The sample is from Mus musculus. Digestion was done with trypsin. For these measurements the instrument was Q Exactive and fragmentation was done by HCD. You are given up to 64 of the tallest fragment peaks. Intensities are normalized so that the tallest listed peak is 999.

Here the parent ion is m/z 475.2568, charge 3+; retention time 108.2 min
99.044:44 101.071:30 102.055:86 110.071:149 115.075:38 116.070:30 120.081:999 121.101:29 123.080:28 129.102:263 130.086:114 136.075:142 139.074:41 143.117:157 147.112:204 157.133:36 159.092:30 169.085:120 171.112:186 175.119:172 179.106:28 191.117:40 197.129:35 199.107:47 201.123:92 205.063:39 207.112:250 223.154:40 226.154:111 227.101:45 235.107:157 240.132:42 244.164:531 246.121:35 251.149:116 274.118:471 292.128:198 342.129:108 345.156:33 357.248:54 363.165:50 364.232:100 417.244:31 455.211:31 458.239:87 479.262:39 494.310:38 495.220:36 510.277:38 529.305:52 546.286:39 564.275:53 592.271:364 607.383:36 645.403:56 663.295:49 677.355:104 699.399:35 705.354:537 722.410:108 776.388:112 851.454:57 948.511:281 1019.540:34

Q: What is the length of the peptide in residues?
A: 13 amino acid residues.

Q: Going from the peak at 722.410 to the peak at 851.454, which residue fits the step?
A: The gap amounts to 129.044; the matching residue is glutamate (E) at residue mass 129.043.

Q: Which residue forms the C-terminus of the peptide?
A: Lysine [K].

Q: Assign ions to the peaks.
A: y1 +K at 147.112 | y2 +P at 244.164 | y3 +I at 357.248 | y4 +H at 494.310 | y6 +DI at 722.410 | y7 +E at 851.454 | y8 +P at 948.511 | y9 +A at 1019.540 | y9++ at 510.277 | b2 +IG at 171.112 | y1-H2O at 129.102 | y1-NH3 at 130.086 | y2-H2O at 226.154 | b3-H2O at 240.132 | b5-H2O at 458.239 | a2 at 143.117 | internal-PE-CO at 199.107 | internal-SF-CO at 207.112 | internal-IH-CO at 223.154 | internal-PE at 227.101 | internal-SF at 235.107 | internal-IH at 251.149 | internal-GSF-H2O at 274.118 | internal-GSF at 292.128 | internal-PED at 342.129 | internal-GSFA at 363.165 | internal-IHI at 364.232 | internal-PEDI at 455.211 | internal-DIHI at 479.262 | internal-EDIH at 495.220 | internal-PEDIH at 592.271 | internal-PEDIHI at 705.354 | imm(E) at 102.055 | imm(H) at 110.071 | imm(F) at 120.081

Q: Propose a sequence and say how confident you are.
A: IGSFAPEDIHIPK
Confidence in the match: 99%

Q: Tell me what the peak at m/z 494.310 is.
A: m/z 494.310: y4, the last 4 residues (HIPK), charge 1+.

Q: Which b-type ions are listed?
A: b2.